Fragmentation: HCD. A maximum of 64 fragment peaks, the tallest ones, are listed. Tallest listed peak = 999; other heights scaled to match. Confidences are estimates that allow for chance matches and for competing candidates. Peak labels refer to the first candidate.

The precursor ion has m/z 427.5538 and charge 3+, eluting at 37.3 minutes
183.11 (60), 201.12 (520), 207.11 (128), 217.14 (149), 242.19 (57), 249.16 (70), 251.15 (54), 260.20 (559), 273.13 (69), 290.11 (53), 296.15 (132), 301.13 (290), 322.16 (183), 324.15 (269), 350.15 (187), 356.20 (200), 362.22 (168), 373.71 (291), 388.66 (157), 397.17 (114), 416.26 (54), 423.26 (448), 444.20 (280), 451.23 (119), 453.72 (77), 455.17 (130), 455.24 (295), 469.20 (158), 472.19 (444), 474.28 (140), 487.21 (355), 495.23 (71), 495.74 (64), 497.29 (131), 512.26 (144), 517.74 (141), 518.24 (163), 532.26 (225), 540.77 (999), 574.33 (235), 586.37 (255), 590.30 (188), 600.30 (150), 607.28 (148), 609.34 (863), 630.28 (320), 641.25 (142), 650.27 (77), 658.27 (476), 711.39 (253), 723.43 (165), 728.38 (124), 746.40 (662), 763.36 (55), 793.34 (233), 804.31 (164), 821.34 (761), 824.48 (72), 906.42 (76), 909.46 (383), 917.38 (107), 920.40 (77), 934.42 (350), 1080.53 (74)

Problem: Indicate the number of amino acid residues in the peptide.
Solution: Number of residues: 10.

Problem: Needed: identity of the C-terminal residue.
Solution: K, lysine.

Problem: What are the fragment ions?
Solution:
260.20 → y2+ +LK
423.26 → y3+ +Y
609.34 → y4+ +W
746.40 → y5+ +H
373.71 → y5++
909.46 → y6+ +Y
455.24 → y6++
512.26 → y7++ +N
1080.53 → y8+ +G
540.77 → y8++
590.30 → y9++ +V
201.12 → b2+ +TV
242.19 → y2-H2O+
532.26 → y8-NH3++
183.11 → b2-H2O+
472.19 → internal GNYH
487.21 → internal YHW
600.30 → internal HWYL

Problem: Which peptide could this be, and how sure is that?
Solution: TVGNYHWYLK
How sure: 99%
Other candidates: none close

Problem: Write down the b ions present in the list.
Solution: b2.